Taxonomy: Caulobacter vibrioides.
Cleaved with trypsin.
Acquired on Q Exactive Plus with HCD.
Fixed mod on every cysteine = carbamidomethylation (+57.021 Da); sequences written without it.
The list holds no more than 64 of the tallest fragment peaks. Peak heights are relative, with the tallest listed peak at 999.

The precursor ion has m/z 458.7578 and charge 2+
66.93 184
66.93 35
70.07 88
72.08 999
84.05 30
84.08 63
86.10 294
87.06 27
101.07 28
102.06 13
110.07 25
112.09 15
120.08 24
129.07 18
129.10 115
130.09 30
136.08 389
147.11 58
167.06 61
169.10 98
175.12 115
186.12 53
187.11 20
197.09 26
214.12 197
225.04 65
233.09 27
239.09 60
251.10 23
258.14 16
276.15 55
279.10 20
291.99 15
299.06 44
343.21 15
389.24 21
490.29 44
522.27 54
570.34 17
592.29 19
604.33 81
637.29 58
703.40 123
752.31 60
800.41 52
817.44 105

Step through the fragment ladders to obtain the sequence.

Neutral precursor mass: 915.501 Da, from m/z 458.7578 at charge 2+.

y series | from C-terminus | start H2O + H+ (19.018):
y1 147.11: +128.09 = K
y2 276.15: +129.04 = E
y3 389.24: +113.09 = L/I
y4 490.29: +101.05 = T
y5 604.33: +114.04 = N
y6 703.40: +99.07 = V
y7 817.44: +114.04 = N
Between the last y ion and the whole peptide (MH+): 99.07 = V

Spectrum assigned to VNVNTLEK (calc. 915.503 Da). Note that the steps do not separate L from I.

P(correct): 99%
Fragment ions: 147.11 (y1 +K), 276.15 (y2 +E), 389.24 (y3 +L), 490.29 (y4 +T), 604.33 (y5 +N), 703.40 (y6 +V), 817.44 (y7 +N), 214.12 (b2 +VN), 129.10 (y1-H2O), 130.09 (y1-NH3), 258.14 (y2-H2O), 800.41 (y7-NH3), 197.09 (b2-NH3), 186.12 (a2), 72.08 (imm. V), 84.05 (imm. E-H2O), 84.08 (imm. K-NH3), 86.10 (imm. L/I), 87.06 (imm. N), 102.06 (imm. E)